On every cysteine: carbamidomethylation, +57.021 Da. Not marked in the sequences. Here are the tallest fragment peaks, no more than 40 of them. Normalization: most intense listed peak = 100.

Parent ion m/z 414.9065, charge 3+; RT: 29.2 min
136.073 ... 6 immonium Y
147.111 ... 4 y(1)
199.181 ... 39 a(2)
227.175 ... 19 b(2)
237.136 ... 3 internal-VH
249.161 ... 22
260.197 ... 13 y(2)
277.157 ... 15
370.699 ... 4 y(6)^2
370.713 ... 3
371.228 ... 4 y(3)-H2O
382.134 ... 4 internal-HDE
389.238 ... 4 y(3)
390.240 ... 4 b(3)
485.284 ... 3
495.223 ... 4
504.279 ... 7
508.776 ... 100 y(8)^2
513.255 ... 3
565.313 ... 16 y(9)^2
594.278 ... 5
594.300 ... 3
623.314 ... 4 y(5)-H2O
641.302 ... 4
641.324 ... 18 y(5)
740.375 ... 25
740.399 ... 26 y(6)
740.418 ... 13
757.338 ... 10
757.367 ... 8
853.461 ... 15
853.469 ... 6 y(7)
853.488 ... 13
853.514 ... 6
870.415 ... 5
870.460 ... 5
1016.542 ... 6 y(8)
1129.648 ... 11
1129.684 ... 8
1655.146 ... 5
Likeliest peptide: IIYLVHDELK (very high)
Molecular formula: C59H95N13O16; Calculated monoisotopic mass: 1241.7020 Da; Explained intensity: 60%; Cleavages seen: 8 of 9; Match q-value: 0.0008; Order taken from the database: H6-D7

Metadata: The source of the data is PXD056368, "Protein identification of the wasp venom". Recorded for this sample: organism: Vespa mandarinia; material: venom sac (female wasp); extract: acetone-precipitated protein, SDS-PAGE in-gel tryptic digest. The peptides result from digestion with trypsin. Instrument of acquisition: TripleTOF 5600+.